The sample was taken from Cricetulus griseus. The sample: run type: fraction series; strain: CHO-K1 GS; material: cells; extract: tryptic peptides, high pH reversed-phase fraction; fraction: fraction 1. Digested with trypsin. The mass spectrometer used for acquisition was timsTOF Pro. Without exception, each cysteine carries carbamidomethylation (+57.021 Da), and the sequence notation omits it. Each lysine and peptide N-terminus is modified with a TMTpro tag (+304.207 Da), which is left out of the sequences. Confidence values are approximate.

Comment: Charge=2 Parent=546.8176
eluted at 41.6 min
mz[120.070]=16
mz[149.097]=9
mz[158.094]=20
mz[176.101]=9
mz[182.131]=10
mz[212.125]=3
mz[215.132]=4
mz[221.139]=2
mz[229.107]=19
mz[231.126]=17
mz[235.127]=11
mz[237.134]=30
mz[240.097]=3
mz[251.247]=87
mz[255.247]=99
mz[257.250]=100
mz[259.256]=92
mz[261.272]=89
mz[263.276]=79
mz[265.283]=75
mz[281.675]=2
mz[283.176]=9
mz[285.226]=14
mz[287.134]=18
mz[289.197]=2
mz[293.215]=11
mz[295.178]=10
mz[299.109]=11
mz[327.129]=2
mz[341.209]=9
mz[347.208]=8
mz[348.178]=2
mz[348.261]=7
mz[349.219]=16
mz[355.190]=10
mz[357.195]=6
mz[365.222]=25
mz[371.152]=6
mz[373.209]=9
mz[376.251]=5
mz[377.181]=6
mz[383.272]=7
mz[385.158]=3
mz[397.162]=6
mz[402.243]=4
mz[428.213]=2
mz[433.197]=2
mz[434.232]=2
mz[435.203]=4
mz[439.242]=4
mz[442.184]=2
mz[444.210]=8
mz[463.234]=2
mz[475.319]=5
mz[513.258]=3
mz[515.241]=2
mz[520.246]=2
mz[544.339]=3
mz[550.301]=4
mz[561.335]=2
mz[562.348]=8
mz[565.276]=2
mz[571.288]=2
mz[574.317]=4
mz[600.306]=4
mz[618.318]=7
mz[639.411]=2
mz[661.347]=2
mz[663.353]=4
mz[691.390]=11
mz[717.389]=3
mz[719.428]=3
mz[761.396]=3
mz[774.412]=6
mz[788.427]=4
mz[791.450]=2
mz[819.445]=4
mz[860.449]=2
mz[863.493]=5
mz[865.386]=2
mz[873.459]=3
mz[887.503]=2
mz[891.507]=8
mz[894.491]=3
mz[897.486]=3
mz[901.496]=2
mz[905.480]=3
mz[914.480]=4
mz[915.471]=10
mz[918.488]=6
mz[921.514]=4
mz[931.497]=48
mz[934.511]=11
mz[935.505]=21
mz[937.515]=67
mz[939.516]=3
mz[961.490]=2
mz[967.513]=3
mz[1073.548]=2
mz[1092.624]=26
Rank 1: AVSEQVR (90%)
PTMs: only the fixed ones
Monoisotopic mass: 1091.6260 Da
Intensity explained: 8%
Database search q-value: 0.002
Precursor neutral mass: 1091.621 Da
Fragment annotation: 158.094 (y1-NH3); 348.261 (a1); 376.251 (b1); 402.243 (y3); 475.319 (b2); 544.339 (b3-H2O); 562.348 (b3); 600.306 (y5-H2O); 618.318 (y5); 691.390 (b4); 717.389 (y6); 791.450 (a5); 819.445 (b5); 901.496 (b6-NH3); 1092.624 (prec)